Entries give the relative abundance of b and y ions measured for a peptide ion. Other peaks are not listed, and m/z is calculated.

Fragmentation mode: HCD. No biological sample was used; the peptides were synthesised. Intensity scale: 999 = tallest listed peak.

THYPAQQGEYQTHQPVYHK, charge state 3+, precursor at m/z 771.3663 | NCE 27
1486.7074:20 y12
1303.5702:10 b11
1300.6433:20 y10
1137.5800:20 y9
1083.4930:30 b18(2+)
1037.4926:569 y17(2+)
1014.9636:60 b17(2+)
1012.4483:20 b9
1009.5214:30 y8
955.9608:999 y16(2+)
933.4319:40 b16(2+)
908.4737:50 y7
907.4344:30 y15(2+)
883.8977:10 b15(2+)
883.4057:30 b8
835.3713:50 b14(2+)
743.8573:10 y12(2+)
698.3256:20 b6
650.8253:20 y10(2+)
643.3562:110 y5
505.2643:10 y8(2+)
447.2350:30 y3
402.1772:569 b3
284.1717:60 y2
239.1139:599 b2
147.1128:30 y1

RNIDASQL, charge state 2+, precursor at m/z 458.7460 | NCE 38
785.3900:50 b7
657.3315:170 b6
570.2994:340 b5
499.2623:999 b4
384.2354:140 b3
271.1513:80 b2
250.1348:30 b4(2+)
132.1019:180 y1

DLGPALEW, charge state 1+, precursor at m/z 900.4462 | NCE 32
696.3563:130 b7
672.3351:270 y6
615.3137:380 y5
567.3137:430 b6
454.2296:999 b5
447.2238:140 y3
383.1925:140 b4
286.1397:160 b3
205.0972:220 y1

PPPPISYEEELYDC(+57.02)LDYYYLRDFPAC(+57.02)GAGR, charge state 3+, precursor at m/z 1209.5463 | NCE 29
1716.7631:666 y28(2+)
1708.7900:111 y14
1668.2367:222 y27(2+)
1563.1682:222 y25(2+)
1519.6522:111 y24(2+)
1438.1205:111 y23(2+)
1396.6255:333 b22(2+)
1373.5992:111 y22(2+)
1309.0780:111 y21(2+)
1188.0146:222 y19(2+)
1139.5255:222 b10
1106.4829:111 y18(2+)
1048.9695:555 y17(2+)
854.8987:999 y14(2+)
835.3879:666 y8
195.1128:444 b2

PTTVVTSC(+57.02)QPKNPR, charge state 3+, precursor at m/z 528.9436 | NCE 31
1186.5997:130 y10
1087.5312:290 y9
986.4836:150 y8
899.4516:90 y7
744.3854:559 y13(2+)
739.4210:100 y6
693.8616:869 y12(2+)
643.3377:509 y11(2+)
611.3624:450 y5
593.8035:999 y10(2+)
544.2693:639 y9(2+)
498.2922:20 b5
493.7455:210 y8(2+)
450.2294:90 y7(2+)
399.2238:80 b4
386.2146:100 y3
306.1848:50 y5(2+)
300.1554:90 b3
272.1717:190 y2
199.1077:290 b2
175.1190:40 y1

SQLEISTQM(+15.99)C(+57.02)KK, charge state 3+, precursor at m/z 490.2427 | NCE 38
1140.5387:30 y9
1011.4962:190 y8
898.4121:619 y7
811.3801:240 y6
710.3324:180 y5
582.2738:240 y4
570.7730:20 y9(2+)
506.2517:200 y8(2+)
458.2245:30 b4
449.7097:300 y7(2+)
435.2384:300 y3
406.1937:180 y6(2+)
329.1819:80 b3
275.2078:130 y2
216.0979:999 b2
147.1128:200 y1

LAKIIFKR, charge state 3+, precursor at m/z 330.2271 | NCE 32
804.5454:10 y6
676.4504:999 y5
563.3664:929 y4
450.2823:460 y3
438.2949:40 y7(2+)
426.3075:80 b4
402.7763:80 y6(2+)
338.7289:20 y5(2+)
313.2234:160 b3
303.2139:190 y2
282.1868:20 y4(2+)
225.6448:10 y3(2+)
185.1284:30 b2
175.1190:589 y1

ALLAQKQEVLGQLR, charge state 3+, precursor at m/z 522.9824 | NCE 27
1070.6317:40 y9
981.5728:90 b9
942.5367:120 y8
882.5043:170 b8
814.4781:100 y7
753.4617:30 b7
748.4514:30 y13(2+)
691.9094:999 y12(2+)
685.4355:120 y6
635.3673:519 y11(2+)
625.4032:20 b6
599.8488:110 y10(2+)
586.3671:579 y5
535.8195:120 y9(2+)
497.3082:20 b5
491.2900:30 b9(2+)
473.2831:569 y4
441.7558:80 b8(2+)
416.2616:40 y3
369.2496:30 b4
298.2125:110 b3
293.6872:70 y5(2+)
288.2030:30 y2
185.1284:330 b2
175.1190:30 y1